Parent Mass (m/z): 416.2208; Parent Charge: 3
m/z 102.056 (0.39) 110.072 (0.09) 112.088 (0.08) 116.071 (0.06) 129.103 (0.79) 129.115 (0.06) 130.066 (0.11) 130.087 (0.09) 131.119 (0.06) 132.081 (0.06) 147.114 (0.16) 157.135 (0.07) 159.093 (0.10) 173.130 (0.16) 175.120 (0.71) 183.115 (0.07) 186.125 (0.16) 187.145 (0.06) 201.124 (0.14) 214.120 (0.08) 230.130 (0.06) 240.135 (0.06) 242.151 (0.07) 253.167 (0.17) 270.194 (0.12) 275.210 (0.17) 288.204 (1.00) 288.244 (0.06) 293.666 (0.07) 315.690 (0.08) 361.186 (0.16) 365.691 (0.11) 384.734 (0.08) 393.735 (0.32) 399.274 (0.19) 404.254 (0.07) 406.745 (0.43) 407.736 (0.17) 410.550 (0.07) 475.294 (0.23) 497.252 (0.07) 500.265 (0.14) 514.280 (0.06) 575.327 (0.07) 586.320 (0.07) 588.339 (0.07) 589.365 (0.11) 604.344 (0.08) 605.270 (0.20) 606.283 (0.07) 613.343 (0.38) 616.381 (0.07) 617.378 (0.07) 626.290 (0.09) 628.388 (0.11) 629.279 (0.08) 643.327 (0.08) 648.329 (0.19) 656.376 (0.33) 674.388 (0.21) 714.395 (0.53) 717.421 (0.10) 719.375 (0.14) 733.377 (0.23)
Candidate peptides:
1. KAWQEEAEKK - 0.99
Modifications: none | Chemical formula: C55H87N15O18 | Theoretical neutral mass: 1245.6354 Da | Mass error: +4.2 ppm | Explained intensity: 27% | Bond coverage: 6 of 9 | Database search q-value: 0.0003 | Protein match: VWA containing CoxE protein (DEACI_0221, A0A8S0W9V6) | Position in protein: 81-90 | Order not shown by the fragments: K1-Q4
Assigned peaks: {"102.056": "E immonium", "129.103": "y1-H2O", "130.087": "y1-NH3", "147.114": "y1", "159.093": "W immonium", "183.115": "b2-NH3", "275.210": "y2", "293.666": "y5-H2O^2+", "404.254": "y3", "410.550": "parent-NH3^3+", "475.294": "y4", "497.252": "b4-NH3", "514.280": "b4", "586.320": "y5-H2O", "604.344": "y5", "626.290": "b5-NH3", "643.327": "b5", "733.377": "y6"}

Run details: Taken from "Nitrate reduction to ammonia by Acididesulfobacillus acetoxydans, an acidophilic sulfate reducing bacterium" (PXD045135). The origin of the sample is Acididesulfobacillus acetoxydans. Conditions of this sample: strain: DSM 29876; material: cells; medium: anoxic basal medium with glycerol and yeast extract; time: mid-exponential phase; treatment: nitrate as electron acceptor (20 mM nitrate). Proteins were subjected to digestion with trypsin. MS instrument: Orbitrap Exploris 480 | fragmentation: HCD.